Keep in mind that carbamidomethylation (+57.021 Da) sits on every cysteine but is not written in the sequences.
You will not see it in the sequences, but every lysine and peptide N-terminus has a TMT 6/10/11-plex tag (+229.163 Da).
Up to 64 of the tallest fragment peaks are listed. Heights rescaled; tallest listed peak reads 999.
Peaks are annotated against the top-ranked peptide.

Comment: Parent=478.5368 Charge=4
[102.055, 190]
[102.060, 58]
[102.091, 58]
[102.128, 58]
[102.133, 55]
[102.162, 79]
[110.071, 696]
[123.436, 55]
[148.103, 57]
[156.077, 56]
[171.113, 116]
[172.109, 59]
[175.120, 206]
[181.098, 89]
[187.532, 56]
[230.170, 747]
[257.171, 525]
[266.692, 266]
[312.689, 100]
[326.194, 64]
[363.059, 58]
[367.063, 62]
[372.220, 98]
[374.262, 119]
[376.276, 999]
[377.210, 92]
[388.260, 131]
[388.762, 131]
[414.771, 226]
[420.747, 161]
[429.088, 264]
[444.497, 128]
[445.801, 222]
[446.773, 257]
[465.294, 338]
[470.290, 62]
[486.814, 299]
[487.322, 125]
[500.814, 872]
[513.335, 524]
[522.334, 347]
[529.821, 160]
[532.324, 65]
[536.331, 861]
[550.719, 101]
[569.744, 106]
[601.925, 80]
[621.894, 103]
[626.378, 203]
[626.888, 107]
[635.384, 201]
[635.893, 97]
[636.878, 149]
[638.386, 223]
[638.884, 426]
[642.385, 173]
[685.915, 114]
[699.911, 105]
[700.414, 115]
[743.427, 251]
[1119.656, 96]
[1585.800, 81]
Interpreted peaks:
  376.276 y1
  513.335 y2
  257.171 y2^2
  642.385 y3
  743.427 y4
  372.220 y4^2
  420.747 y5^2
  532.324 y11^3
  388.260 b3^2
  465.294 b5^2
  500.814 b6^2
  536.331 b7^2
  635.384 b9^2
  699.911 b10^2
  312.689 y3-H2O^2
  626.378 b9-H2O^2
  102.055 Imm-E
  110.071 Imm-H
  230.170 intact tag
  388.762 b3^2 iso1
  700.414 b10^2 iso1
Best candidate: STKPGAAPTEHK - very high
Molecular formula: C76[13C]12H146N19[15N]3O24; Calculated mass: 1910.1194 Da; Precursor error: -0.7 ppm; Intensity explained: 58%; Cleavages seen: 9 of 11; Measured neutral mass: 1910.118 Da; Residues whose order the peaks leave open: T2-K3, P4-G5

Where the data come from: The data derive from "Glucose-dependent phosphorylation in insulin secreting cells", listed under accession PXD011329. Species of origin: Rattus norvegicus. The study asks how glucose stimulation changes protein phosphorylation and kinase activity over time in insulin-secreting rat beta-cells. INS-1E cells were exposed to high glucose (16.7 mM) or kept at low glucose (2.5 mM) for 5, 30 and 60 min. Samples were TMT10plex-multiplexed, so each run holds several conditions, and both phospho-enriched and non-enriched fractions were analysed. Experimental condition: strain: INS-1E; material: cell lysate; medium: Krebs-Ringer bicarbonate HEPES buffer; multiplexed conditions: high glucose 16.7 mM and low glucose 2.5 mM at 5, 30 and 60 min. Enzyme: trypsin. Analysis was carried out on LTQ Orbitrap Elite.